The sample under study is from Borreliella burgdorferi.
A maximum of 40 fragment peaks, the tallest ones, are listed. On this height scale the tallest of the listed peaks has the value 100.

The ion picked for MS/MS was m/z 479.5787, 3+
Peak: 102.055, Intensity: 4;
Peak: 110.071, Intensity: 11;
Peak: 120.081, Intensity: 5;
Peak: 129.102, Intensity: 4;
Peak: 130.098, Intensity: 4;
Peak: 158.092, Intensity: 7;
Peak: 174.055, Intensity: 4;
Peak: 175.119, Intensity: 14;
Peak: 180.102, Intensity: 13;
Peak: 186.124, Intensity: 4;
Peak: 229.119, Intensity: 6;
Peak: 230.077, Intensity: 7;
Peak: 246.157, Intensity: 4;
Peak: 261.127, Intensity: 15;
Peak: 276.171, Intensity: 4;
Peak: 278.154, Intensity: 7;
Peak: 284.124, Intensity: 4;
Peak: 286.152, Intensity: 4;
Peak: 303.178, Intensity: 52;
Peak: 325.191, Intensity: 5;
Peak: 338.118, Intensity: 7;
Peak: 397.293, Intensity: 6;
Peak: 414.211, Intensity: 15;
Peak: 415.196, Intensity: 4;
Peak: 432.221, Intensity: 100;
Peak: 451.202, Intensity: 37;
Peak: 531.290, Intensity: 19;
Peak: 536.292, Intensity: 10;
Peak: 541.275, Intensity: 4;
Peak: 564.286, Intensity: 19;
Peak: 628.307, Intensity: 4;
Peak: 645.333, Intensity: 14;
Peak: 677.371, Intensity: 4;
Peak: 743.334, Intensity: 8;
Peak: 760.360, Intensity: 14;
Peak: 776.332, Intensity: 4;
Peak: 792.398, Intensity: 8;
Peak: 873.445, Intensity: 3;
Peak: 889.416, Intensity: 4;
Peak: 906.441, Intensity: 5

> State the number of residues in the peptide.
11 residues long.

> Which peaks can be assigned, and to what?
b3 451.202
b4 564.286
y6 760.360
y1 175.119
a4 536.292
y6-NH3 743.334
b2 338.118
y1-NH3 158.092
y5-H2O 628.307
y2-H2O 286.152
b5 677.371
E immonium 102.055
y7 873.445

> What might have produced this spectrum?
[Acetyl]-S[Phospho]KIILNERGER
Reliability: almost certain, 99%
Runners-up: none in contention

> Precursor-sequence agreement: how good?
The m/z calculates to 479.5801, so the error is -2.9 ppm.

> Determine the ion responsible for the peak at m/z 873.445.
The ion observed at m/z 873.445 is y7. It represents the last 7 residues (LNERGER), charge 1+.